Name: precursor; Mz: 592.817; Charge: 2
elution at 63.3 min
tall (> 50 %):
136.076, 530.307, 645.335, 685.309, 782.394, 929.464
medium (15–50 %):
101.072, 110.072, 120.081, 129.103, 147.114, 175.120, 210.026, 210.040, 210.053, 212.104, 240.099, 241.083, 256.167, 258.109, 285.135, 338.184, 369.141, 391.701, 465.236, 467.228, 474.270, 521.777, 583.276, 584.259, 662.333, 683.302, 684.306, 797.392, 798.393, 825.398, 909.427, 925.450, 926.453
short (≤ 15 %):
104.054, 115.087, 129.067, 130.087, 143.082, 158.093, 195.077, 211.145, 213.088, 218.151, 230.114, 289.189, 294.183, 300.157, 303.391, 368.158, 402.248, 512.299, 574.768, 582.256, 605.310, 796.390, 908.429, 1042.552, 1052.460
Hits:
#1 AAIFHDQGAVR: confident, 99%
PTMs: none
Theoretical neutral mass: 1183.6098 Da
Matched intensity: 39%
Cleavages seen: 7 of 10
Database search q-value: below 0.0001
From protein: von Willebrand factor A domain-containing protein 8 (c12.2, M9PHH0)
Protein positions: 162-172
Species: Drosophila melanogaster
Observed mass: 1183.619 Da
Residues the ladder does not order: G8-V10
Interpreted peaks:
ion	m/z
Q immonium	101.07
H immonium	110.07
a2+	115.09
F immonium	120.08
b2+	143.08
y1-NH3+	158.09
y1+	175.12
b3+	256.17
y7++	391.70
y4+	402.25
y8++	465.24
y9++	521.78
y5+	530.31
y6+	645.34
y7+	782.39
y8+	929.46
y9+	1042.55
Probable co-eluting peptide: QEQLTDEYR/2 at m/z 591.28, with b2+ 258.11, y2+ 338.18, y3+ 467.23, y4+ 582.26, y5+ 683.30, y6+ 796.39

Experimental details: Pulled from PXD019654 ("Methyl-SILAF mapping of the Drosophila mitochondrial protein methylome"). The analysed material came from Drosophila melanogaster. Protein digestion was performed with trypsin. Fragmented using HCD.